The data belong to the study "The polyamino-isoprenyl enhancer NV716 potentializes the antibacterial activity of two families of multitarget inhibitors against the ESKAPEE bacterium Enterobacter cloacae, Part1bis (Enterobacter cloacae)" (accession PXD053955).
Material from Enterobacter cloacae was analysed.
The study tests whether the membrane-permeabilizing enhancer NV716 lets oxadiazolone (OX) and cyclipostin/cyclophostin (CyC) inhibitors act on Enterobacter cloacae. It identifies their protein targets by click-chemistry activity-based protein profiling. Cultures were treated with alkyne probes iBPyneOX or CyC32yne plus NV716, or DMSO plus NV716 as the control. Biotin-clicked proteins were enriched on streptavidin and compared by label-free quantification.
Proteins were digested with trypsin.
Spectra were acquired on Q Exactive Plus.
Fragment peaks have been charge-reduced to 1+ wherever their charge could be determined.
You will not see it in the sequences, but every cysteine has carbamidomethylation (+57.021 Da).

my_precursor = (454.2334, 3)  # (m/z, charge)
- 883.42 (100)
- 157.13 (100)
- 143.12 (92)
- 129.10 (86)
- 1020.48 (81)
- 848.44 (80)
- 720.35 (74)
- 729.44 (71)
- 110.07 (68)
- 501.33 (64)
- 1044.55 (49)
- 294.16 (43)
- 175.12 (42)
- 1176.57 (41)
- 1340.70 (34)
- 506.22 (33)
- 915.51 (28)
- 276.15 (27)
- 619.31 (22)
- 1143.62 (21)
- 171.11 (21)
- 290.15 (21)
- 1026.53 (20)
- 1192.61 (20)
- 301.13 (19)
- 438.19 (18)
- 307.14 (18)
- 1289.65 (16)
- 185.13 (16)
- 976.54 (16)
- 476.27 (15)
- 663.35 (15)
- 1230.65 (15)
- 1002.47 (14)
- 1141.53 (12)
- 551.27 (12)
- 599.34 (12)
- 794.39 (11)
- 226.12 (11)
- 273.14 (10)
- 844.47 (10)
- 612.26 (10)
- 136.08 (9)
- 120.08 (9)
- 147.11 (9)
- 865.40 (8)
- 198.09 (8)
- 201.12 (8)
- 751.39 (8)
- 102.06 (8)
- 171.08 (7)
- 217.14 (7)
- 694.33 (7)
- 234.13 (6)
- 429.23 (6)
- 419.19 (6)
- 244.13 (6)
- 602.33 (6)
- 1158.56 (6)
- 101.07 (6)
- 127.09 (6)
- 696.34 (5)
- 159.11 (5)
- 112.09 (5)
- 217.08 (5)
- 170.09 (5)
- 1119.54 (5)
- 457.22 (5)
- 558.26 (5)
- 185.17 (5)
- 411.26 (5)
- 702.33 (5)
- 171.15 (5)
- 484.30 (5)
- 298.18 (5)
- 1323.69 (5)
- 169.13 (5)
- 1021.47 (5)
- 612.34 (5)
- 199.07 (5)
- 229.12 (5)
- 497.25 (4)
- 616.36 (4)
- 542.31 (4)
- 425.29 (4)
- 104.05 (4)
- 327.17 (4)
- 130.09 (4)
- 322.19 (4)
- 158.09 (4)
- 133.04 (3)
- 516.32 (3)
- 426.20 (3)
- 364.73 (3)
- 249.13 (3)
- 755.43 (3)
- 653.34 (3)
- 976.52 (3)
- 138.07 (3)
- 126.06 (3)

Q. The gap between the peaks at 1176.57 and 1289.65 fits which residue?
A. Taking the difference yields 113.08, in agreement with leucine or isoleucine (L/I), residue mass 113.08.

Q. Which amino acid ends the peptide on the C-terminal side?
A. R = arginine.

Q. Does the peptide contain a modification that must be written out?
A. No reportable modification.

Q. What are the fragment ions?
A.
y1 +R: 175.12
y2 +D: 290.15
y3 +E: 419.19
y4 +S: 506.22
y5 +L: 619.31
y6 +T: 720.35
y7 +Y: 883.42
y8 +H: 1020.48
y9 +V: 1119.54
y10 +G: 1176.57
y11 +L: 1289.65
b2 +AL: 185.13
y1-NH3: 158.09
y7-H2O: 865.40
y8-H2O: 1002.47
y9-H2O^2: 551.27
y10-H2O: 1158.56
a2: 157.13
internal GVH: 294.16
internal GVHY: 457.22
Imm-E: 102.06
Imm-H: 110.07
Imm-R-NH3: 112.09
Imm-Y: 136.08

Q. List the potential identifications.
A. ALGVHYTLSEDR
Probability correct: 0.99